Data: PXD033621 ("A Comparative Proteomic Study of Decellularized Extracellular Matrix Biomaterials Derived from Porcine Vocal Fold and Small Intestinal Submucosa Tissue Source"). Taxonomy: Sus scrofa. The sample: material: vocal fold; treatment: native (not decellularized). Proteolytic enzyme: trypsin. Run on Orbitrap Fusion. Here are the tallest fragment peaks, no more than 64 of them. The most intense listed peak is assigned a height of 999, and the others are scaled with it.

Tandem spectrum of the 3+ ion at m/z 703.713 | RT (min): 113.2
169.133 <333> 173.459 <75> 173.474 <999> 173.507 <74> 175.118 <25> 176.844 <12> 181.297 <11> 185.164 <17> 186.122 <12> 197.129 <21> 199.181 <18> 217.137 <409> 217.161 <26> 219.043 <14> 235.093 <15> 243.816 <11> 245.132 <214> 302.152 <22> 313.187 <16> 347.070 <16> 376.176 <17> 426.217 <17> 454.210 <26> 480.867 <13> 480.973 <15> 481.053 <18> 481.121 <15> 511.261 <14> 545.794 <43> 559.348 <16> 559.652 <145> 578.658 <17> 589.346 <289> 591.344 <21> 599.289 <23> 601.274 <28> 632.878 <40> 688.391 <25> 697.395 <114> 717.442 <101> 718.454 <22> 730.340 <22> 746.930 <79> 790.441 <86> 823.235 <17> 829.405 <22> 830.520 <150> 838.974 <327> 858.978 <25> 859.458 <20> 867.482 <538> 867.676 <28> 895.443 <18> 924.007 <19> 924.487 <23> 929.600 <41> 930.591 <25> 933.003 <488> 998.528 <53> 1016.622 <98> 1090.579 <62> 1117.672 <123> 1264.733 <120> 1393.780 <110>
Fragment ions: 169.13 int PV-CO, 175.12 y1, 197.13 int PV, 217.14 a2, 245.13 b2, 376.18 b3, 559.35 y10++, 578.66 y16+++, 589.35 y5, 632.88 y11++, 688.39 y12-H2O++, 697.40 y12++, 717.44 y6, 746.93 y13++, 790.44 y14++, 830.52 y7, 838.97 y15++, 858.98 y16-NH3++, 867.48 y16++, 924.01 y17-H2O++, 924.49 y17-NH3++, 929.60 y8, 933.00 y17++, 998.53 y18++, 1016.62 y9, 1117.67 y10, 1264.73 y11, 1393.78 y12
Putative IDs:
- LMMGPSVEFTSVLKPVFAR (high, 99%)
PTMs: none
Formula: C97H157N23O25S2
Matched intensity: 67%
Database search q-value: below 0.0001
Order taken from the database: P15-A18